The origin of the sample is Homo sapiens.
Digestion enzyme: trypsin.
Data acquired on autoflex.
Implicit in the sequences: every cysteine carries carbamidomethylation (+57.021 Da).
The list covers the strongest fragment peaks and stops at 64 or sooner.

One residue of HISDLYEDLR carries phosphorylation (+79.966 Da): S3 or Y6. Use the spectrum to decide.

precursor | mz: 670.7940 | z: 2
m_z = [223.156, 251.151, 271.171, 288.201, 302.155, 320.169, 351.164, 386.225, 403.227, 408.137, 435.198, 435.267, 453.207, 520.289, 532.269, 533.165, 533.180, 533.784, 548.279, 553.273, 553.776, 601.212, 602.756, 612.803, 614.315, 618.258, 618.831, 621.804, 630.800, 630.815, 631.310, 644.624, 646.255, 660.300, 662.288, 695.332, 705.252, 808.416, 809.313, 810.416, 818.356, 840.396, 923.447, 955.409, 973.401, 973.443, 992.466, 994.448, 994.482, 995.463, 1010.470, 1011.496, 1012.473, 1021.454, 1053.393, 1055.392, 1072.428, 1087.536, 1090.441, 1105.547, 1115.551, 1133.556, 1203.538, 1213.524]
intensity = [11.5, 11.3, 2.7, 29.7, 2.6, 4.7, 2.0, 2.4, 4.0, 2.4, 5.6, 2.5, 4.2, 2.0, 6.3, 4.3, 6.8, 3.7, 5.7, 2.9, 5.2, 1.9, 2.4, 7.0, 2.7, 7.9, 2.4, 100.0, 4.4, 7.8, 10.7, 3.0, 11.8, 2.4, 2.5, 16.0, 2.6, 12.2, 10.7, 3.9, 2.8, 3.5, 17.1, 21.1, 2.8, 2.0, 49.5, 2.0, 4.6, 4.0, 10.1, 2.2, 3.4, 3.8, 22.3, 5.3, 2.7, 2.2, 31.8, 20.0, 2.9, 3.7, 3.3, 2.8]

The site is S3: HIS[+79.9663]DLYEDLR. Compatible with y5 at 695.332, y6 at 808.416 and y7 at 923.447: S3. Not compatible: Y6.

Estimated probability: 0.99
Peak assignments: 223.16 a2, 251.15 b2, 271.17 y2-17, 288.20 y2, 320.17 b3-98, 403.23 y3, 408.14 int. YED, 435.20 b4-98, 532.27 y4, 533.18 b4, 548.28 b5-98, 553.27 y9-98^2, 618.26 a5, 621.80 p-98^2, 646.26 b5, 662.29 p-17^2, 695.33 y5, 808.42 y6, 809.31 b6, 840.40 b7-98, 923.45 y7, 955.41 b8-98, 992.47 y8-98, 1053.39 b8, 1072.43 y8-18, 1090.44 y8, 1105.55 y9-98, 1203.54 y9